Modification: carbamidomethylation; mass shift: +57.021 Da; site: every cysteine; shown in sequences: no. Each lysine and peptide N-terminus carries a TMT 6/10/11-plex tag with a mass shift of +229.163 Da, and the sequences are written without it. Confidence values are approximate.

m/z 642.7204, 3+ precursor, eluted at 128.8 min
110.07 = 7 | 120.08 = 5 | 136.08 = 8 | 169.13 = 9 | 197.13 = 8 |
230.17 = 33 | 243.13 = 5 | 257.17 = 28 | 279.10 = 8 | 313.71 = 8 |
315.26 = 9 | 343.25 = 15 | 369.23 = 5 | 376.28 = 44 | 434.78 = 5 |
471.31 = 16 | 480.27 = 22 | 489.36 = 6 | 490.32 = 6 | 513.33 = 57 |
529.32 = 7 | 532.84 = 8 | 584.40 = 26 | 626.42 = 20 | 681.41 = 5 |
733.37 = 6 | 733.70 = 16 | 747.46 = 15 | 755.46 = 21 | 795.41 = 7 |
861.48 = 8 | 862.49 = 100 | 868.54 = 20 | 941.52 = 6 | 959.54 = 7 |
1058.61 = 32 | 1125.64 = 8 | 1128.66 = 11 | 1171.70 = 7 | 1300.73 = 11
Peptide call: IQLYDPVLEIHK (99%)
Modified residues: only the fixed ones; Chemical formula: C85[13C]8H150N18[15N]2O23; Precursor error: +0.1 ppm; Bonds covered: 11 of 11; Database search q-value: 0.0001; Organism: Felis catus; Order not fixed by the main ion series: none
Peak assignments: b5 862.49, y2 513.33, y1 376.28, tag ion 230.17, b7 1058.61, y2^2+ 257.17, b3 584.40, y4 755.46, y5 868.54, y3 626.42, b2 471.31, b4 747.46, b1 343.25, b9 1300.73, int(PV-CO) 169.13, a1 315.26, Imm-Y 136.08, int(PV) 197.13, int(YD) 279.10, y3^2+ 313.71, y7^2+ 532.84, Imm-H 110.07, b6 959.54, b8 1171.70, b6-H2O 941.52, y4-H2O^2+ 369.23, y5^2+ 434.78, int(LE) 243.13

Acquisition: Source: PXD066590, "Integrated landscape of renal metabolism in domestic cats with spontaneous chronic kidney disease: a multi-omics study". The sample was taken from Felis catus. Sample conditions: material: kidney medulla. The peptides result from digestion with trypsin. Note that the instrument was Orbitrap Fusion Lumos.